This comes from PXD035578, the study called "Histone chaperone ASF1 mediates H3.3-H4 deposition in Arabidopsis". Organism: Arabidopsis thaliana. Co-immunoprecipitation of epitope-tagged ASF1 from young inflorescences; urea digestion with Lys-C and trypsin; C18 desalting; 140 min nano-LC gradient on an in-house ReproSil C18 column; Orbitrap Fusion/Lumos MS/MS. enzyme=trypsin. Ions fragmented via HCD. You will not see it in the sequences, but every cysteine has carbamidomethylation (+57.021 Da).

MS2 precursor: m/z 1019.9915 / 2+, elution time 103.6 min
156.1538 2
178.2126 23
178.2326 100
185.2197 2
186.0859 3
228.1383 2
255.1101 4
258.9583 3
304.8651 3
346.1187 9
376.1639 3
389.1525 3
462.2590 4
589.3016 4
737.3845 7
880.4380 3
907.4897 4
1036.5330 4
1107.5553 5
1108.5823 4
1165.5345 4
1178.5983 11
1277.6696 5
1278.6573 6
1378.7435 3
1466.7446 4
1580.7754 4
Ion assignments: {"462.2590": "y4", "737.3845": "y6", "907.4897": "y8", "1036.5330": "y9", "1107.5553": "y10", "1178.5983": "y11", "1277.6696": "y12", "1378.7435": "y13", "1580.7754": "y15", "186.0859": "b2", "346.1187": "b3", "389.1525": "internal CID"}
Potential peptides: {"ANCIDSTVAAEAVFQSEVK": 0.99}
Calculated mass: 2037.9677 Da; Error: +0.4 ppm; Backbone bonds with an ion: 11 of 18; Observed mass: 2037.968 Da; Order taken from the database: A1-N2, D5-S6, A12-V13, F14-Q15, S16-K19